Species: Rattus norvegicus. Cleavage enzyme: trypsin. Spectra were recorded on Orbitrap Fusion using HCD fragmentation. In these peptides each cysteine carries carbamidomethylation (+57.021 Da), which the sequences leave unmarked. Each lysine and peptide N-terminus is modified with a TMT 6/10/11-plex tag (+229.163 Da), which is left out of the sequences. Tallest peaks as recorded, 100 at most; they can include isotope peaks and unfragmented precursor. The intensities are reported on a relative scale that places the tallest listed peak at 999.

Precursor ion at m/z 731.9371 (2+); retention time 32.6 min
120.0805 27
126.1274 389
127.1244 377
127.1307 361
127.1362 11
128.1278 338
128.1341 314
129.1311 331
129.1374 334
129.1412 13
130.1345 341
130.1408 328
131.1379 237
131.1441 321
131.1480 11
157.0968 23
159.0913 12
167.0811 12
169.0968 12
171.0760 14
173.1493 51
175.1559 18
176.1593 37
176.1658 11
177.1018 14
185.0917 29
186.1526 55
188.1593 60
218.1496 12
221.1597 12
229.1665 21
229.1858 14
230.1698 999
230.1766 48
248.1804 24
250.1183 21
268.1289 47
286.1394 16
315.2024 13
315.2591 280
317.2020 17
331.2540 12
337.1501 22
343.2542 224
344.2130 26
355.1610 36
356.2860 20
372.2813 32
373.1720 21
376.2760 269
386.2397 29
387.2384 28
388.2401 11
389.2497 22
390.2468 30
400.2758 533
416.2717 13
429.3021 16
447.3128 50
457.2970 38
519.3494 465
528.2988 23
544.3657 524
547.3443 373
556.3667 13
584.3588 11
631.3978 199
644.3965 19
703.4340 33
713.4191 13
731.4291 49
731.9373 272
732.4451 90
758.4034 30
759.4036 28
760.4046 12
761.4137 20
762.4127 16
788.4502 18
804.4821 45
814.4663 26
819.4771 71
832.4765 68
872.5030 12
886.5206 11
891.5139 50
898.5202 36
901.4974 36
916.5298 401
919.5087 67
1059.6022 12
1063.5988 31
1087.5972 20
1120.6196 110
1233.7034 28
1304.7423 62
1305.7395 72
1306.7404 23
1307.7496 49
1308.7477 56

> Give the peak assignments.
imm F at 120.0805, tag reporter at 126.1274, tag reporter at 127.1244, tag reporter at 127.1307, tag reporter at 127.1362, tag reporter at 128.1278, tag reporter at 128.1341, tag reporter at 129.1311, tag reporter at 129.1374, tag reporter at 129.1412, tag reporter at 130.1345, tag reporter at 130.1408, tag reporter at 131.1379, tag reporter at 131.1441, tag reporter at 131.1480, int. PS-CO at 157.0968, int. PS-H2O at 167.0811, int. PA at 169.0968, int. PS at 185.0917, cleaved tag at 230.1698, int. PST-H2O at 268.1289, int. PST at 286.1394, a1 at 315.2591, b1 at 343.2542, a2 at 372.2813, int. PSTS at 373.1720, y1 at 376.2760, b2 at 400.2758, y2-H2O at 429.3021, y2 at 447.3128, a3 at 519.3494, y3 at 544.3657, b3 at 547.3443, y4 at 631.3978, b4 at 644.3965, b5-H2O at 713.4191, p++ at 731.9373, p++ 13C at 732.4451, a6 at 804.4821, b6-H2O at 814.4663, y6 at 819.4771, b6 at 832.4765, a7 at 891.5139, y7-H2O at 898.5202, b7-H2O at 901.4974, y7 at 916.5298, b7 at 919.5087, a9 at 1059.6022, y8 at 1063.5988, b9 at 1087.5972, y9 at 1120.6196

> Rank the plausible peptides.
IGFPSTSPAK (confidence 0.99)

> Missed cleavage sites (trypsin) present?
None were missed.

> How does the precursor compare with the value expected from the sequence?
Calc. m/z 731.9371, error 0.0 ppm.